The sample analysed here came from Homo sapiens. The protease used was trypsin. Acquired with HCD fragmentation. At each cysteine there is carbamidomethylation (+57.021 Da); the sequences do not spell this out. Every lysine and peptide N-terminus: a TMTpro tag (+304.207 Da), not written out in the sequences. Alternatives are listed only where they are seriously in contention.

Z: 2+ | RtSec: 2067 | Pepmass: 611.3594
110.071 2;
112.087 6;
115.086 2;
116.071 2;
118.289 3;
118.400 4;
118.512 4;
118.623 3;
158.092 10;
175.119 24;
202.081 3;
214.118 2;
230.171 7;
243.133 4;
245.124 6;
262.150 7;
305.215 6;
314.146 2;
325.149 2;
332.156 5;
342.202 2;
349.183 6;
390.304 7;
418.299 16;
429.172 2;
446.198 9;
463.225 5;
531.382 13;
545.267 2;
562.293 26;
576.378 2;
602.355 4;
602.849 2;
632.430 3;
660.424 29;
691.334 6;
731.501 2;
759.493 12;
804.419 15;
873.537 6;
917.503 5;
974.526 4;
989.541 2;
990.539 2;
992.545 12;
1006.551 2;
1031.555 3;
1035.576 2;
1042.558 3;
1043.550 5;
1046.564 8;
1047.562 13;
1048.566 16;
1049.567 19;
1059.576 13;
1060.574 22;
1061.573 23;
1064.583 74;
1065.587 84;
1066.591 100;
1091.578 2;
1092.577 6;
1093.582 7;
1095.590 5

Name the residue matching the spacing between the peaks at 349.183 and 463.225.
Delta = 114.042; match: asparagine (N) (residue mass 114.043).

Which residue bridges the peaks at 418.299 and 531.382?
The gap comes to 113.083. The residue that fits is leucine or isoleucine (L/I), residue mass 113.084.

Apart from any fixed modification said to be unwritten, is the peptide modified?
No, there is none to report.

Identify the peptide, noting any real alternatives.
LLEVNSSR, probability 99%

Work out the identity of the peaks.
- 660.424: b3
- 562.293: y5
- 175.119: y1
- 418.299: b1
- 804.419: y7
- 531.382: b2
- 759.493: b4
- 158.092: y1-17
- 446.198: y4-17
- 390.304: a1
- 262.150: y2
- 305.215: cleaved tag
- 873.537: b5
- 245.124: y2-17
- 691.334: y6
- 112.087: R-17 immonium
- 349.183: y3
- 463.225: y4
- 332.156: y3-17
- 602.355: p-18^2
- 632.430: a3
- 602.849: p-17^2
- 342.202: internal-LEV
- 731.501: a4
- 545.267: y5-17

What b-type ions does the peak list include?
b1, b2, b3, b4 and b5.

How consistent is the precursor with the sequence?
Error in ppm: -0.6 (calculated m/z 611.3597).